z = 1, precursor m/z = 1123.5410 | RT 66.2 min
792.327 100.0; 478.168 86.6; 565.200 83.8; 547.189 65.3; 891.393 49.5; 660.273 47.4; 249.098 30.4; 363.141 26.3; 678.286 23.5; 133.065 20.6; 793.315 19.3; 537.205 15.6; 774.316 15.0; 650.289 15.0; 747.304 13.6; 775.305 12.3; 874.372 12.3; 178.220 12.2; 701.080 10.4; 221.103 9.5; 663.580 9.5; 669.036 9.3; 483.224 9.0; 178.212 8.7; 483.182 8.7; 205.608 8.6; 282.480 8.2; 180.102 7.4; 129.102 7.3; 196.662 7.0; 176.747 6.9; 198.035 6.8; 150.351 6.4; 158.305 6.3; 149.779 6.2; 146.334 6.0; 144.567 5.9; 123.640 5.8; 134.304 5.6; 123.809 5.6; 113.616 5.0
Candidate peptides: {"[-17.0265]-QHNDSLNVTL": "near certain"}
Modified residues: cyclisation to pyroglutamate on the N-terminus | Formula: C47H74N14O18 | Calculated mass: 1122.5306 Da | Precursor error: +2.8 ppm | Matched intensity: 72% | Cleavages seen: 7 of 9 | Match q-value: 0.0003 | Protein's organism: Homo sapiens | Precursor neutral mass: 1122.534 Da | Residues the ladder does not order: Q1-H2, T9-L10
Interpreted peaks: 221.103 a2; 249.098 b2; 363.141 b3; 478.168 b4; 537.205 a5; 547.189 b5-H2O; 565.200 b5; 650.289 a6; 660.273 b6-H2O; 678.286 b6; 774.316 b7-H2O; 775.305 b7-NH3; 792.327 b7; 874.372 b8-NH3; 891.393 b8

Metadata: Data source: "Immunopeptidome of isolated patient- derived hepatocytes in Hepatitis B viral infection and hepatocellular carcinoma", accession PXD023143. Species sampled: Homo sapiens. Sample details: extract: HLA-I bound peptides (immunoprecipitation). The peptides were analyzed without enzymatic digestion. The instrument in this experiment was Orbitrap Fusion Lumos; ions were fragmented by HCD.